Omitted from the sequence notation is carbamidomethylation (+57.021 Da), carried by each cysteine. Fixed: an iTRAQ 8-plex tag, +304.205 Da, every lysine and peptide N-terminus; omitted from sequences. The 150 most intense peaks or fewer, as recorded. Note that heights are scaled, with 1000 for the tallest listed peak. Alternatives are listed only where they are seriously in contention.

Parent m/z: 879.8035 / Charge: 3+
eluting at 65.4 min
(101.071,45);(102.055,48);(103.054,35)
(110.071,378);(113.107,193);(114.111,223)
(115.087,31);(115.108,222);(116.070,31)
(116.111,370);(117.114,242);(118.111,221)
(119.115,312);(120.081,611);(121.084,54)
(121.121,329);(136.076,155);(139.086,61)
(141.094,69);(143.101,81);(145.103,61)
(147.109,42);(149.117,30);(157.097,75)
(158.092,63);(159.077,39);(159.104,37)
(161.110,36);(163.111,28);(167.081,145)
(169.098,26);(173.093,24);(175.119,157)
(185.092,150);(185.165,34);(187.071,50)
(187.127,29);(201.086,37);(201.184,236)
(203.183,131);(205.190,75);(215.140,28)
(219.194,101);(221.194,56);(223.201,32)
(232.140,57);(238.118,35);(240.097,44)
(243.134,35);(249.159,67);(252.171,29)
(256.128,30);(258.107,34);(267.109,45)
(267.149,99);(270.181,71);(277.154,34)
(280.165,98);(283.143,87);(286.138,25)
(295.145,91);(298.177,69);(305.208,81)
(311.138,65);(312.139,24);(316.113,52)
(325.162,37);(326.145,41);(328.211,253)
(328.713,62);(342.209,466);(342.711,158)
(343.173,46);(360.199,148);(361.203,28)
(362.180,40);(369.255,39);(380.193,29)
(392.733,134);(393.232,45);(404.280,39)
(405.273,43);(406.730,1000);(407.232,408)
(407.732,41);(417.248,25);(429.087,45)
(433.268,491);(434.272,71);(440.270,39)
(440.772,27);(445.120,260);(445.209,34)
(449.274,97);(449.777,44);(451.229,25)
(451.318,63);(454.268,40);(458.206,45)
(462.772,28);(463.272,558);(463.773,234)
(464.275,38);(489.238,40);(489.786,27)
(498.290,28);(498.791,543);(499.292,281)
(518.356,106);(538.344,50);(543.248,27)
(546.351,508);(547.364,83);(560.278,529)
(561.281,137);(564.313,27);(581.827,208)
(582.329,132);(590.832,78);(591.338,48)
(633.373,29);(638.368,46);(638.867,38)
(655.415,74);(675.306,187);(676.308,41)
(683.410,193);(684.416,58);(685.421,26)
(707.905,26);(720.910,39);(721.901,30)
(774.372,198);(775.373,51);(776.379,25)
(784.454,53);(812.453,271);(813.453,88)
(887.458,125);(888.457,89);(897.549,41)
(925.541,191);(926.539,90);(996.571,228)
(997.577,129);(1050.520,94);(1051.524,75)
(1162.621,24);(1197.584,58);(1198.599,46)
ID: QLHELAPSIFFYLVDAEQGR (confidence 99%)
Error: -0.7 ppm; Explained intensity: 80%; Cleavages seen: 17 of 19; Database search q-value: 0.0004; Protein match: ER membrane protein complex subunit 1 (Emc1, A0A8I5ZYA8); Location: 664-683; Stretches of unproven order: P7-S8, I9-F10
Marked peaks: immonium Q at 101.071, immonium E at 102.055, immonium H at 110.071, tag reporter at 113.107, tag reporter at 114.111, tag reporter at 115.108, tag reporter at 116.111, tag reporter at 117.114, tag reporter at 118.111, tag reporter at 119.115, tag reporter at 121.121, immonium Y at 136.076, int. PS-CO at 157.097, y1-NH3 at 158.092, int. DA-CO at 159.077, int. PS-H2O at 167.081, int. AP at 169.098, int. AE-CO at 173.093, y1 at 175.119, int. PS at 185.092, int. DA at 187.071, int. AE at 201.086, int. EL-CO at 215.140, y2 at 232.140, int. APS-H2O at 238.118, int. EQ-H2O at 240.097, int. EL at 243.134, int. YL-CO at 249.159, int. APS at 256.128, int. EQ at 258.107, int. HE at 267.109, int. FF-CO at 267.149, int. YL at 277.154, int. PSI-H2O at 280.165, int. FY-CO at 283.143, int. VDA at 286.138, int. FF at 295.145, int. PSI at 298.177, tag ion at 305.208, int. FY at 311.138, int. FY+i at 312.139, int. DAE at 316.113, b3^2 at 342.209, b3^2+i at 342.711, y3-NH3 at 343.173, y3 at 360.199, y3+i at 361.203, int. LHE-H2O at 362.180, int. LHE at 380.193, a1 at 405.273, b4^2 at 406.730, b4^2+i at 407.232, b4^2+2i at 407.732, b1 at 433.268, b1+i at 434.272, int. HELA at 451.229, b5-H2O^2 at 454.268, int. FFY at 458.206, b5^2 at 463.272, b5^2+i at 463.773, b5^2+2i at 464.275, y4 at 489.238, b6-H2O^2 at 489.786, b6^2 at 498.791, b6^2+i at 499.292, a2 at 518.356, y5-NH3 at 543.248, b2 at 546.351, b2+i at 547.364, y5 at 560.278, y5+i at 561.281, b8-H2O^2 at 581.827, b8-H2O^2+i at 582.329, b8^2 at 590.832, b8^2+i at 591.338, b9-H2O^2 at 638.368, b9-H2O^2+i at 638.867, a3 at 655.415, y6 at 675.306, y6+i at 676.308, b3 at 683.410, b3+i at 684.416, b3+2i at 685.421, b10^2 at 720.910, y7 at 774.372, y7+i at 775.373, y7+2i at 776.379, a4 at 784.454, b4 at 812.453, b4+i at 813.453, y8 at 887.458, y8+i at 888.457, a5 at 897.549, b5 at 925.541, b5+i at 926.539, b6 at 996.571, b6+i at 997.577, y9 at 1050.520, y9+i at 1051.524, y10 at 1197.584, y10+i at 1198.599

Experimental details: Sample origin: Rattus rattus. Sample details: material: INS-1E insulinoma cells; strain: INS-1E. Protease: trypsin. Recorded with HCD fragmentation (instrument: LTQ Orbitrap Velos).